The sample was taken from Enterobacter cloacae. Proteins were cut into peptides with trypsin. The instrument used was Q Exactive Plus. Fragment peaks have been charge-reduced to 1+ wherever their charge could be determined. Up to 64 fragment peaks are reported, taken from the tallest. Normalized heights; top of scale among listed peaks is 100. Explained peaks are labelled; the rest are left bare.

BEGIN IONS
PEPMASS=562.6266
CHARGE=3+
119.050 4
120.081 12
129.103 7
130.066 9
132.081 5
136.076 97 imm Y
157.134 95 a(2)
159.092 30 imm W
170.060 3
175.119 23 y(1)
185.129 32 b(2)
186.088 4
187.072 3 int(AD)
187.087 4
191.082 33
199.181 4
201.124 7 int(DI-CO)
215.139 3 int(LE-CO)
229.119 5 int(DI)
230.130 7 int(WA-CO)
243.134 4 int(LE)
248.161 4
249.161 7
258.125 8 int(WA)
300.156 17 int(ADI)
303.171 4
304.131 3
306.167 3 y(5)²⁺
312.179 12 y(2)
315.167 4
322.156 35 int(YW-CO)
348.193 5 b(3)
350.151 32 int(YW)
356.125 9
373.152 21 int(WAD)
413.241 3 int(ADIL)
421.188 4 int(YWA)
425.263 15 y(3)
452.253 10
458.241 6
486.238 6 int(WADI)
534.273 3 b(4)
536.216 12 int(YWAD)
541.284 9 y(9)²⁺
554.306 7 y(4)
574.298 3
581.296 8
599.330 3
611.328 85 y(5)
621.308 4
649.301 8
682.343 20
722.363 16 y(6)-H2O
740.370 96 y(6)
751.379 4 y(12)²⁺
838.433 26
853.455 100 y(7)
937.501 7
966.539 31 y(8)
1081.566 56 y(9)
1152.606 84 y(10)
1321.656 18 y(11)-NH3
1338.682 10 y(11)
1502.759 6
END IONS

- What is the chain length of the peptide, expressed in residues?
  It has 14 residues.

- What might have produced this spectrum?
  ALYWADILEGEIHR [very high]

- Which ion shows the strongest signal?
  m/z 853.455 = y(7); the last 7 residues (LEGEIHR), charge 1+.

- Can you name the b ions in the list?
  b2, b3 and b4.

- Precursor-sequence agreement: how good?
  m/z (calc) = 562.6264; error = +0.4 ppm.

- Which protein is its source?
  Gluconolactonase (TUM16652_48430, A0ABD0C0R5), residues 26 to 39 (not unique: other genes encoding it, 11).